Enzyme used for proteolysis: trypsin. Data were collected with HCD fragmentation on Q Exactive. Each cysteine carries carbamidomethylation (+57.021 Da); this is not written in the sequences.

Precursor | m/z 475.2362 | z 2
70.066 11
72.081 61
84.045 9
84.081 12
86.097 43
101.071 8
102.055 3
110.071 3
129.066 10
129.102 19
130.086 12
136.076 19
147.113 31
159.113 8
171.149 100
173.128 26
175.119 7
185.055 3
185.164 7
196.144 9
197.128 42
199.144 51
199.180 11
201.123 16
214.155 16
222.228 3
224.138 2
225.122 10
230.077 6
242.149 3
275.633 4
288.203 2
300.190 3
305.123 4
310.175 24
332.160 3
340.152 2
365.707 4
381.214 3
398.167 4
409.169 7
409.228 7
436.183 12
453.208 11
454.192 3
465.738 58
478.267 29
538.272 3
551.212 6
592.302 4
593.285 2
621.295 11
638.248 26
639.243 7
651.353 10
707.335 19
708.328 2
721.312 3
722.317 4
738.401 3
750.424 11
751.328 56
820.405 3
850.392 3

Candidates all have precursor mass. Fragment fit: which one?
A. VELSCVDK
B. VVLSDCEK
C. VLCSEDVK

B - VVLSDCEK. b and y ions with a match: 2 for A, 7 for B and 2 for C.

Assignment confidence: 99%
Ions assigned:
72.081 → V immonium
84.045 → E-H2O immonium
84.081 → K-NH3 immonium
86.097 → L/I immonium
102.055 → E immonium
129.102 → y1-H2O
130.086 → y1-NH3
147.113 → y1
171.149 → a2
173.128 → internal LS-CO
199.144 → b2
201.123 → internal LS
300.190 → internal VLS
436.183 → y3
551.212 → y4
638.248 → y5
751.328 → y6
850.392 → y7